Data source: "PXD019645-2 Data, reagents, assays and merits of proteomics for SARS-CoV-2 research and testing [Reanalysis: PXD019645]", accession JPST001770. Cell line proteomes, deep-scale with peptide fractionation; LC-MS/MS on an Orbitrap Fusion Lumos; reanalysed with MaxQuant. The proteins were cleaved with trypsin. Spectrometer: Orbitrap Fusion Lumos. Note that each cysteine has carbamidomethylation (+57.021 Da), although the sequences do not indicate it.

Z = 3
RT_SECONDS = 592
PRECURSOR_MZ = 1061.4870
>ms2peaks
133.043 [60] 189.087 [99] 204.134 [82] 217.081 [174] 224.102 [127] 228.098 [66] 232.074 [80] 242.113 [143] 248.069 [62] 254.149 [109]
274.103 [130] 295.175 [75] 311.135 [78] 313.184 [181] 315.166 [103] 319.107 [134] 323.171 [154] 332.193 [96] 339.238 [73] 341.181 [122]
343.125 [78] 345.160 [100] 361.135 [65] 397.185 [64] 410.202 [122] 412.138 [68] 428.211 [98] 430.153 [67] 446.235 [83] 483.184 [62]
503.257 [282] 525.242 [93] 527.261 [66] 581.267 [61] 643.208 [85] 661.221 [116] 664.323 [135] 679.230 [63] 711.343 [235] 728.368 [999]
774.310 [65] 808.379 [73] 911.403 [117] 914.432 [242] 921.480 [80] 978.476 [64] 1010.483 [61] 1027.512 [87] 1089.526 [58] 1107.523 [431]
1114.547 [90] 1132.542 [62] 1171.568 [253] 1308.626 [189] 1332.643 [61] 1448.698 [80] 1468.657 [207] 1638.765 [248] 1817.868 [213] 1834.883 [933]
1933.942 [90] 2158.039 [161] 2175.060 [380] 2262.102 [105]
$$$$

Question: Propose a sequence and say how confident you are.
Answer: {"SEGSSCALESPGSVPVGICHGSLGEPQGNQGK": 0.99}

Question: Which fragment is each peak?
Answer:
* 133.043 = immonium C(cam)
* 189.087 = a2
* 204.134 = y2
* 217.081 = b2
* 224.102 = int. SPG-H2O
* 232.074 = int. CA
* 242.113 = int. SPG
* 248.069 = int. SC
* 254.149 = int. PVG
* 274.103 = b3
* 315.166 = y3-NH3
* 319.107 = int. SCA
* 332.193 = y3
* 341.181 = int. PGSV
* 343.125 = b4-H2O
* 345.160 = int. CAL
* 361.135 = b4
* 397.185 = int. PQGN
* 430.153 = b5-H2O
* 446.235 = y4
* 503.257 = y5
* 525.242 = int. PQGNQ
* 527.261 = int. PVGIC
* 661.221 = b7-H2O
* 664.323 = int. PVGICH
* 679.230 = b7
* 711.343 = y7-NH3
* 728.368 = y7
* 774.310 = b8-H2O
* 914.432 = y9
* 1010.483 = y10-NH3
* 1027.512 = y10
* 1114.547 = y11
* 1171.568 = y12
* 1308.626 = y13
* 1468.657 = y14
* 1638.765 = y16
* 1817.868 = y18-NH3
* 1834.883 = y18
* 1933.942 = y19
* 2158.039 = y22-NH3
* 2175.060 = y22
* 2262.102 = y23

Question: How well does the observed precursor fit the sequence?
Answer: Calculated m/z: 1061.4874; error: -0.4 ppm.

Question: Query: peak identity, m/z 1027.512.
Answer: The ion y10 gives the peak at m/z 1027.512; it corresponds to the last 10 residues (LGEPQGNQGK), charge 1+.

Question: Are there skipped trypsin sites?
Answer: The peptide contains none.

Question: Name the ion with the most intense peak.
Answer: That's y7 at m/z 728.368, in other words the last 7 residues (PQGNQGK), charge 1+.